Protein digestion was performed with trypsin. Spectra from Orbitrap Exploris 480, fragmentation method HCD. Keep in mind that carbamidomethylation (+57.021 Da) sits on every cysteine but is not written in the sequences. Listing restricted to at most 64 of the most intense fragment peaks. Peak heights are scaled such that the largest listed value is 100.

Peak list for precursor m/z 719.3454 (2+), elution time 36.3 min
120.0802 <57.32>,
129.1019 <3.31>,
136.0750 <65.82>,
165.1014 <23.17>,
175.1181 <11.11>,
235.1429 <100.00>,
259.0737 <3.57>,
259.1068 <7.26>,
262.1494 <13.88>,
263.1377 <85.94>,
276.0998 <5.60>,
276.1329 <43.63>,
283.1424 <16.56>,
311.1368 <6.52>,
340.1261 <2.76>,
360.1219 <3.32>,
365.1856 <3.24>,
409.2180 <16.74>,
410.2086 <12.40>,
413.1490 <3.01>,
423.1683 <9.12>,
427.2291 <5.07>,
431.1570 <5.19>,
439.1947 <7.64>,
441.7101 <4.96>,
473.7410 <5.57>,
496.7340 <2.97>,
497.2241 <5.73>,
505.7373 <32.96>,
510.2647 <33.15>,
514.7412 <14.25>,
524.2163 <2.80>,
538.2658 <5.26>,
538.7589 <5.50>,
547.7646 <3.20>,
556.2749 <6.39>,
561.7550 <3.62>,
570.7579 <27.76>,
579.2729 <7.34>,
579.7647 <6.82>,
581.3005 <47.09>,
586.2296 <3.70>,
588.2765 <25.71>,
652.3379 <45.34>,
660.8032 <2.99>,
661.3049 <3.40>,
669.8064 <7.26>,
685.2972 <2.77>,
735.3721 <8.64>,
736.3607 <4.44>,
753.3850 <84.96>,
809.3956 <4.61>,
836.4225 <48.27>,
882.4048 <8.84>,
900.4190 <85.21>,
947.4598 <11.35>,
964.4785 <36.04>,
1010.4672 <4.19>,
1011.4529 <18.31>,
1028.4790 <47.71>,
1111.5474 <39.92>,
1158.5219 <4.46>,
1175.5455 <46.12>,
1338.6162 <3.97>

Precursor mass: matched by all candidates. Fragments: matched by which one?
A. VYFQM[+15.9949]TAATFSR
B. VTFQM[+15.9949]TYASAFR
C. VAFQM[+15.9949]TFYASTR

Candidate A.

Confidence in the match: almost certain
Peak labels: 120.0802 [imm F], 136.0750 [imm Y], 175.1181 [y1], 235.1429 [a2], 262.1494 [y2], 263.1377 [b2], 276.0998 [int QM[+15.9949]], 276.1329 [int FQ], 283.1424 [int YF-CO], 311.1368 [int YF], 409.2180 [y3], 410.2086 [b3], 423.1683 [int FQM[+15.9949]], 439.1947 [int YFQ], 441.7101 [y8-H2O 2+], 505.7373 [y9-H2O 2+], 510.2647 [y4], 514.7412 [y9 2+], 524.2163 [int FQM[+15.9949]T], 538.2658 [b4], 556.2749 [y10-CH4SO 2+], 579.2729 [y10-H2O 2+], 579.7647 [y10-NH3 2+], 581.3005 [y5], 586.2296 [int YFQM[+15.9949]], 588.2765 [y10 2+], 652.3379 [y6], 660.8032 [y11-H2O 2+], 661.3049 [y11-H2O 2+ iso1], 669.8064 [y11 2+], 685.2972 [b5], 735.3721 [y7-H2O], 736.3607 [y7-NH3], 753.3850 [y7], 836.4225 [y8-CH4SO], 882.4048 [y8-H2O], 900.4190 [y8], 964.4785 [y9-CH4SO], 1010.4672 [y9-H2O], 1011.4529 [b9-H2O], 1028.4790 [y9], 1111.5474 [y10-CH4SO], 1158.5219 [b10-H2O], 1175.5455 [y10], 1338.6162 [y11]